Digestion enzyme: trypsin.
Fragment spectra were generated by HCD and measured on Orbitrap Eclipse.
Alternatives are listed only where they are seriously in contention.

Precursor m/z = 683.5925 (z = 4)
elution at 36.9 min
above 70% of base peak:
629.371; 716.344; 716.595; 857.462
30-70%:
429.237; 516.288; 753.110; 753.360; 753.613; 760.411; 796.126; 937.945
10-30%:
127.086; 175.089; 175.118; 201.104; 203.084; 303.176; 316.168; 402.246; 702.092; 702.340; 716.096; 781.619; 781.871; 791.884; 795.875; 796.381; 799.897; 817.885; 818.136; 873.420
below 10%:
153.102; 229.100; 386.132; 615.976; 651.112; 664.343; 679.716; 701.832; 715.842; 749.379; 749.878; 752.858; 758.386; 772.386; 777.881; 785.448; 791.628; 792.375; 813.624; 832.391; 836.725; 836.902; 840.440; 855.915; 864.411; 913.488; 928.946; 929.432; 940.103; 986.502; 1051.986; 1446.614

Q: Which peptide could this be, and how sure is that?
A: AMIIAERQKNGDTSTEEPMLNVQR 0.99

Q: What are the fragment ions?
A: 857.462 -> y7 | 629.371 -> y5 | 516.288 -> y4 | 429.237 -> y7 2+ | 937.945 -> b17 2+ | 760.411 -> y6 | 873.420 -> b16 2+ | 316.168 -> b3 | 203.084 -> b2 | 799.897 -> b15-H2O 2+ | 201.104 -> internal PM-CO | 175.089 -> a2 | 402.246 -> y3 | 303.176 -> y2 | 175.118 -> y1 | 229.100 -> internal PM | 1051.986 -> b19 2+ | 913.488 -> b8 | 928.946 -> b17-H2O 2+ | 758.386 -> b14 2+ | 664.343 -> b12 2+ | 840.440 -> y7-NH3 | 864.411 -> b16-H2O 2+ | 929.432 -> b17-NH3 2+ | 749.878 -> b14-H2O 2+ isotope | 986.502 -> y8 | 749.379 -> b14-H2O 2+